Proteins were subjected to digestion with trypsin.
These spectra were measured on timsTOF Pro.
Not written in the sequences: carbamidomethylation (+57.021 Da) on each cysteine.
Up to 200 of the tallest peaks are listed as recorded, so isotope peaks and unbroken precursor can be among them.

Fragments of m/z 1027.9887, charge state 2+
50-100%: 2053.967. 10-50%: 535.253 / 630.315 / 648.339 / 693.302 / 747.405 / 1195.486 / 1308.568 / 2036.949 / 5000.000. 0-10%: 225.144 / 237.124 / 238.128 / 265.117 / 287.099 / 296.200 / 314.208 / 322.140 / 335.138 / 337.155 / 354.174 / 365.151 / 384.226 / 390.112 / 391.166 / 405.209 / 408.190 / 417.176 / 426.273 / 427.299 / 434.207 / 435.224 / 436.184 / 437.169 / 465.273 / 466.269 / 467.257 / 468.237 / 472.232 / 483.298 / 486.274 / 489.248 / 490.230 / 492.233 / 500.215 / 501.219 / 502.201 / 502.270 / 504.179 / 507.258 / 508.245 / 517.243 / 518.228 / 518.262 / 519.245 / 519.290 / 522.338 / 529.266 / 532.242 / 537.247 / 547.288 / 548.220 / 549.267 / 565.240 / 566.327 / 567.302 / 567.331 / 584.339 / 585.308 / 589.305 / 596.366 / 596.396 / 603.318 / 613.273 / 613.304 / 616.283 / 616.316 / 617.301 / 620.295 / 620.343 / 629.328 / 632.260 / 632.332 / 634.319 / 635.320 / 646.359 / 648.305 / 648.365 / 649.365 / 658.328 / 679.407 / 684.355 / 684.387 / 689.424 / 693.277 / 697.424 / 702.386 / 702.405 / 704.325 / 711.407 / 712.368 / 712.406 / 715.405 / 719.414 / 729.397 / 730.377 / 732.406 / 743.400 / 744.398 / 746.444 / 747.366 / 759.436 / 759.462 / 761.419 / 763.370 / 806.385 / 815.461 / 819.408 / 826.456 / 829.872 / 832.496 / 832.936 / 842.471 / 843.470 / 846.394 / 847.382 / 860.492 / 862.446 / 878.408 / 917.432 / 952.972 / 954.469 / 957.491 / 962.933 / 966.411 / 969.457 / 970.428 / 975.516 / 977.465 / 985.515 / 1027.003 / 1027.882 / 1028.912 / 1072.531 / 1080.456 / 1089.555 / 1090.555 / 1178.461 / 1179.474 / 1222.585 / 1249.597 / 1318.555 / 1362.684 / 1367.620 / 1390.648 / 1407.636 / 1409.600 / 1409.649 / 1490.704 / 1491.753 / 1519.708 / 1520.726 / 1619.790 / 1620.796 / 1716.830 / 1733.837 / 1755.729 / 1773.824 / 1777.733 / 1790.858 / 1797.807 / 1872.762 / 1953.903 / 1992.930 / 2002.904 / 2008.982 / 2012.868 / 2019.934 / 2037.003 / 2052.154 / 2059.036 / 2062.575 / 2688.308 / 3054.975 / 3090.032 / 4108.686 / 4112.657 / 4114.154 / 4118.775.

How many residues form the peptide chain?
Residues: 17.

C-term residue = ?
It is arginine (R).

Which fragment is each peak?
{"405.209": "y3 +TER", "565.240": "y4 +C", "693.302": "y5 +Q", "806.385": "y6 +I", "966.411": "y7 +C", "1080.456": "y8 +N", "1195.486": "y9 +D", "1308.568": "y10 +L", "1407.636": "y11 +V", "704.325": "y11(2+)", "1520.726": "y12 +L", "1619.790": "y13 +V", "1733.837": "y14 +N", "1790.858": "y15 +G", "1953.903": "y16 +Y", "977.465": "y16(2+)", "265.117": "b2 +TY", "322.140": "b3 +G", "436.184": "b4 +N", "535.253": "b5 +V", "648.339": "b6 +L", "747.405": "b7 +V", "860.492": "b8 +L", "975.516": "b9 +D", "1089.555": "b10 +N", "1249.597": "b11 +C", "1362.684": "b12 +I", "548.220": "y4-17", "1178.461": "y9-17", "1773.824": "y15-17", "517.243": "b5-18", "518.228": "b5-17", "729.397": "b7-18", "730.377": "b7-17", "842.471": "b8-18", "1072.531": "b10-17", "237.124": "a2", "408.190": "a4", "507.258": "a5", "620.343": "a6", "719.414": "a7", "832.496": "a8", "335.138": "int(YGN)", "384.226": "int(GNVL)", "426.273": "int(NVLV)", "434.207": "int(YGNV)", "843.470": "b8-18 M+1", "1179.474": "y9-17 M+1", "1620.796": "y13 M+1"}

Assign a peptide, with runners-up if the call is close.
- TYGNVLVLDNCIQCTER (firm, 99%)